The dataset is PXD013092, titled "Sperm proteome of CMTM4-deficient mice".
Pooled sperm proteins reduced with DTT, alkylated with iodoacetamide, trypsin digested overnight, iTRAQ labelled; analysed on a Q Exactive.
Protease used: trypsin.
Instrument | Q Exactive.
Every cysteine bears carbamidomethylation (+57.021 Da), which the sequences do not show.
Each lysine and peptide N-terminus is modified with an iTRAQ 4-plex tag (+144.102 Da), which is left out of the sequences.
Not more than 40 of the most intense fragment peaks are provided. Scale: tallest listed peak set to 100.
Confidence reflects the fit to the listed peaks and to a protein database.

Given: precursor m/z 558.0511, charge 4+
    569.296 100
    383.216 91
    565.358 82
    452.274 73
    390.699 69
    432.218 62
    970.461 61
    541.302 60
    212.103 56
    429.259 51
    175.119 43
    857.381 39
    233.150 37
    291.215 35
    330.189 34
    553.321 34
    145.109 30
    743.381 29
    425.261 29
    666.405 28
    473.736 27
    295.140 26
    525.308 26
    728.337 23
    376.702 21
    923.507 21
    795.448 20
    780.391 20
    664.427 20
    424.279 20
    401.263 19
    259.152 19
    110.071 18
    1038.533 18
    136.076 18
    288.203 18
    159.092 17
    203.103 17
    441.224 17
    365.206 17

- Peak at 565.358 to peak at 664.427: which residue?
  Gap of 99.069 observed, consistent with residue mass 99.068 for valine (V).

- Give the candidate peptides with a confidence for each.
  HGLLVPNNTTDQELQHIR (confidence 99%)

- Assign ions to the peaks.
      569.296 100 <?>
    383.216 91 <?>
    565.358 82 <b4>
    452.274 73 <b3>
    390.699 69 <?>
    432.218 62 <?>
    970.461 61 <?>
    541.302 60 <?>
    212.103 56 <?>
    429.259 51 <b7-H2O^2+>
    175.119 43 <y1>
    857.381 39 <?>
    233.150 37 <?>
    291.215 35 <?>
    330.189 34 <?>
    553.321 34 <y4>
    145.109 30 <intact tag>
    743.381 29 <?>
    425.261 29 <y3>
    666.405 28 <y5>
    473.736 27 <?>
    295.140 26 <?>
    525.308 26 <?>
    728.337 23 <?>
    376.702 21 <?>
    923.507 21 <y7>
    795.448 20 <y6>
    780.391 20 <?>
    664.427 20 <b5>
    424.279 20 <a3>
    401.263 19 <?>
    259.152 19 <?>
    110.071 18 <imm H>
    1038.533 18 <y8>
    136.076 18 <?>
    288.203 18 <y2>
    159.092 17 <?>
    203.103 17 <?>
    441.224 17 <?>
    365.206 17 <?>